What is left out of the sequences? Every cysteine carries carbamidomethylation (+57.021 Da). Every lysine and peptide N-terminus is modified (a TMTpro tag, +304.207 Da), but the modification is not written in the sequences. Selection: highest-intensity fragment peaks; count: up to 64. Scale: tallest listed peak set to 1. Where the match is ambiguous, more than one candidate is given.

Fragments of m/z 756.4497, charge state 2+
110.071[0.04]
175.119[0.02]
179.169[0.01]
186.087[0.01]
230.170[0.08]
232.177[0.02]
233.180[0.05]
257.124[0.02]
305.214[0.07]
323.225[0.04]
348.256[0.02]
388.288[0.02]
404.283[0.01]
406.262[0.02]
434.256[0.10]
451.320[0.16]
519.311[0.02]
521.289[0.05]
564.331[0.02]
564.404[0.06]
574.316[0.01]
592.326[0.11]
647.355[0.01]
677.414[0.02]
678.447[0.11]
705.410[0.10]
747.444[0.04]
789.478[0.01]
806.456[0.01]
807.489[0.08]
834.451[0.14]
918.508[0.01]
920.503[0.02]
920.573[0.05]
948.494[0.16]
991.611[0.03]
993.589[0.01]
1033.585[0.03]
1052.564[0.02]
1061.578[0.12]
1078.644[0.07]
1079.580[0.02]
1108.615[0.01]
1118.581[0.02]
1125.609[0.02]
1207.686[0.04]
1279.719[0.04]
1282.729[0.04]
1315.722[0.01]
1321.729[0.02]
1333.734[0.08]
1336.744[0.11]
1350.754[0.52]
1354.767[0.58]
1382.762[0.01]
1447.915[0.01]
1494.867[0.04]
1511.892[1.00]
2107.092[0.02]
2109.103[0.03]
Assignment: ESALENLK (very high, 99%)
Chemical formula: C54[13C]14H116N12[15N]4O21
Monoisotopic mass: 1510.8852 Da
Explained intensity: 56%
Cleavages seen: 7 of 7
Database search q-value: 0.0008
Taxon: Rattus norvegicus
Precursor neutral mass: 1510.885 Da
Order not fixed by the main ion series: none
Fragment matches:
110.071[0.04] ?
175.119[0.02] ?
179.169[0.01] ?
186.087[0.01] ?
230.170[0.08] ?
232.177[0.02] ?
233.180[0.05] ?
257.124[0.02] ?
305.214[0.07] whole tag
323.225[0.04] ?
348.256[0.02] ?
388.288[0.02] ?
404.283[0.01] ?
406.262[0.02] a1
434.256[0.10] b1
451.320[0.16] y1
519.311[0.02] ?
521.289[0.05] b2
564.331[0.02] a3
564.404[0.06] y2
574.316[0.01] b3-H2O
592.326[0.11] b3
647.355[0.01] ?
677.414[0.02] a4
678.447[0.11] y3
705.410[0.10] b4
747.444[0.04] prec-H2O²⁺
789.478[0.01] y4-H2O
806.456[0.01] a5
807.489[0.08] y4
834.451[0.14] b5
918.508[0.01] ?
920.503[0.02] a6
920.573[0.05] y5
948.494[0.16] b6
991.611[0.03] y6
993.589[0.01] ?
1033.585[0.03] a7
1052.564[0.02] ?
1061.578[0.12] b7
1078.644[0.07] y7
1079.580[0.02] ?
1108.615[0.01] ?
1118.581[0.02] ?
1125.609[0.02] ?
1207.686[0.04] ?
1279.719[0.04] ?
1282.729[0.04] ?
1315.722[0.01] ?
1321.729[0.02] ?
1333.734[0.08] ?
1336.744[0.11] ?
1350.754[0.52] ?
1354.767[0.58] ?
1382.762[0.01] ?
1447.915[0.01] ?
1494.867[0.04] ?
1511.892[1.00] prec
2107.092[0.02] ?
2109.103[0.03] ?

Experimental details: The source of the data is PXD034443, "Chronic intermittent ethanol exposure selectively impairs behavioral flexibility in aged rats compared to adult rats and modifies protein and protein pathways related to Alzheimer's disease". The origin of the sample is Rattus norvegicus. The sample: material: hippocampus; time: aged (70 weeks old at start); tmt mix: ethanol gavage and water gavage rats; fraction: 23. The digesting enzyme was trypsin. MS used: Q Exactive HF.